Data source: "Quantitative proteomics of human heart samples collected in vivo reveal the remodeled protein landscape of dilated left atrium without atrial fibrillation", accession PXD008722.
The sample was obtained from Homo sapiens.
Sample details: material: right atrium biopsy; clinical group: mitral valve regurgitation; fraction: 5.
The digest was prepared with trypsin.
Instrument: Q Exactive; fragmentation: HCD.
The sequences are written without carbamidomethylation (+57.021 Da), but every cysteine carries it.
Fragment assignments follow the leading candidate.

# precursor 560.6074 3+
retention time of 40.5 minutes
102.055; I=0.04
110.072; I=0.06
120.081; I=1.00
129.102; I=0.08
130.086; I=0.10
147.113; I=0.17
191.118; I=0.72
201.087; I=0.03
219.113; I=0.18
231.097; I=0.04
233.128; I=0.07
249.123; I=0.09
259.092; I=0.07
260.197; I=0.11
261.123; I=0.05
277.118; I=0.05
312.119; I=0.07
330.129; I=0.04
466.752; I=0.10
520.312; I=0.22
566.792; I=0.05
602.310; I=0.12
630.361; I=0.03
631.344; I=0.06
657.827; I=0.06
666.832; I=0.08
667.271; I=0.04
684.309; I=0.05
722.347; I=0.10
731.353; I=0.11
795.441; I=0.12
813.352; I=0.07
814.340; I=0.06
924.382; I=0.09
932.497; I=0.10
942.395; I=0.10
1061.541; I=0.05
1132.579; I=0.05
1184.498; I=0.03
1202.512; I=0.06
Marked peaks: 102.055 -> imm E, 110.072 -> imm H, 120.081 -> imm F, 129.102 -> y_1-18, 130.086 -> y_1-17, 147.113 -> y_1, 191.118 -> a_2, 201.087 -> int(EA), 219.113 -> b_2, 231.097 -> int(EE-28), 233.128 -> int(PY-28), 249.123 -> int(FE-28), 259.092 -> int(EE), 260.197 -> y_2, 261.123 -> int(PY), 277.118 -> int(FE), 312.119 -> int(EEA-18), 330.129 -> int(EEA), 466.752 -> y_7^2+, 520.312 -> y_4, 566.792 -> y_9^2+, 602.310 -> y_10^2+, 631.344 -> y_5-17, 657.827 -> y_11-18^2+, 666.832 -> y_11^2+, 722.347 -> y_12-18^2+, 731.353 -> y_12^2+, 795.441 -> y_6, 932.497 -> y_7, 1061.541 -> y_8, 1132.579 -> y_9
ID: AFEEAAEHFQPYIK
Assignment confidence: high, 99%
Competing matches: none found
Calculated mass: 1678.7991 Da
Mass error: +0.7 ppm
Bond coverage: 10 of 13
From protein: Calsequestrin-2 (CASQ2, O14958)
Residues: 181-194
Taxon: Homo sapiens
Residues the ladder does not order: A1-F2, F9-Q10, P11-Y12